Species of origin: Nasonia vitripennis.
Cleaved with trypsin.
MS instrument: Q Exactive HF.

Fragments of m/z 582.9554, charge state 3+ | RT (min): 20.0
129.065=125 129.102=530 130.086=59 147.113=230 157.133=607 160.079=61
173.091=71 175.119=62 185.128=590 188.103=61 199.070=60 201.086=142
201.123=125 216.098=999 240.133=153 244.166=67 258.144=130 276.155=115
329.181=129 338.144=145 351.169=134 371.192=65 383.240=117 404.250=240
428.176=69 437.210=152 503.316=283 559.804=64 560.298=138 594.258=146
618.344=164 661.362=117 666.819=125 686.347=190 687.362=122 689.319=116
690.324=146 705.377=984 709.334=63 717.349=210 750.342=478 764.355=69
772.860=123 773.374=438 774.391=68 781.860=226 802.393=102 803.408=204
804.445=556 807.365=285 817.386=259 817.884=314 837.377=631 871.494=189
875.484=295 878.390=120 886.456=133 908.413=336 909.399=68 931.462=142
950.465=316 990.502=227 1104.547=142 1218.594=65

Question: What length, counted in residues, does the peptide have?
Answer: The peptide has 16 residues.

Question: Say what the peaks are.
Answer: 147.113 (y1 +K) | 276.155 (y2 +E) | 404.250 (y3 +K) | 503.316 (y4 +V) | 618.344 (y5 +D) | 705.377 (y6 +S) | 804.445 (y7 +V) | 875.484 (y8 +A) | 990.502 (y9 +D) | 1104.547 (y10 +N) | 1218.594 (y11 +N) | 666.819 (y12^2 +N) | 717.349 (y13^2 +T) | 781.860 (y14^2 +E) | 817.386 (y15^2 +A) | 185.128 (b2 +IA) | 129.102 (y1-H2O) | 130.086 (y1-NH3) | 258.144 (y2-H2O) | 687.362 (y6-H2O) | 772.860 (y14-H2O^2) | 157.133 (a2) | 173.091 (int. AE-CO) | 201.086 (int. AE) | 817.884 (y15^2 M+1)

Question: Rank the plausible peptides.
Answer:
- IAETNNNDAVSDVKEK	very strong
Another precursor seems to contribute: TNLSGVQDGM[Oxidation]K/2 at m/z 583.28, with 216.098 (b2) | 329.181 (b3) | 351.169 (y3) | 594.258 (y5) | 750.342 (y7) | 837.377 (y8) | 950.465 (y9)